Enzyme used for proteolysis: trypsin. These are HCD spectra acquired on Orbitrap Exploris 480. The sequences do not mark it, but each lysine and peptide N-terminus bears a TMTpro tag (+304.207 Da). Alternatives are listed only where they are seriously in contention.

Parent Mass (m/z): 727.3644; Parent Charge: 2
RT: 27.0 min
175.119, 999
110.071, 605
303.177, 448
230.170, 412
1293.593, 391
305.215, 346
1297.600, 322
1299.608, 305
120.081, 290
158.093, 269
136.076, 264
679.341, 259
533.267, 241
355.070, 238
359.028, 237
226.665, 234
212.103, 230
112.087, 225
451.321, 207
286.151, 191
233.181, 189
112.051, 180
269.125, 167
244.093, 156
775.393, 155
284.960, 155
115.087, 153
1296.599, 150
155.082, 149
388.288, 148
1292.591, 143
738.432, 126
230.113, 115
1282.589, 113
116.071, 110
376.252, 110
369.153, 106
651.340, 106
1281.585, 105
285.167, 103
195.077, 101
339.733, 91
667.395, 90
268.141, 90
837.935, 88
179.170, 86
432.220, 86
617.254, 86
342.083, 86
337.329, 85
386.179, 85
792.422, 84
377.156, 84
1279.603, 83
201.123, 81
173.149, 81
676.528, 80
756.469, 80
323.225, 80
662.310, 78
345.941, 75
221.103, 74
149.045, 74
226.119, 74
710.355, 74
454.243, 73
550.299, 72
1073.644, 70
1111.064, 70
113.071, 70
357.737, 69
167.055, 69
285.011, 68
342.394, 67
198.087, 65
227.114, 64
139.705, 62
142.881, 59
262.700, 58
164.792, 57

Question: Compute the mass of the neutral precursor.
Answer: Using (m/z − 1.00728) × 2, the mass is 1452.714 Da.

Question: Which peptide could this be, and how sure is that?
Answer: MNELETEQR
Confidence: 0.99
Also possible: none found

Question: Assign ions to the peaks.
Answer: Imm-R-NH3 at 112.087 | y1-NH3 at 158.093 | y1 at 175.119 | y2-H2O at 285.167 | y2-NH3 at 286.151 | y2 at 303.177 | tag ion at 305.215 | y3 at 432.220 | y4 at 533.267 | b2 at 550.299 | a3 at 651.340 | y5 at 662.310 | b3 at 679.341 | y6 at 775.393 | b4 at 792.422

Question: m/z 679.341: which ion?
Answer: At m/z 679.341: b3, corresponding to the first 3 residues (MNE), charge 1+.

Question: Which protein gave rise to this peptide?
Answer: Protein Hook homolog 1 (HOOK1, Q9UJC3), residues 503 to 511.

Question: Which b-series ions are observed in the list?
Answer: b2, b3 and b4.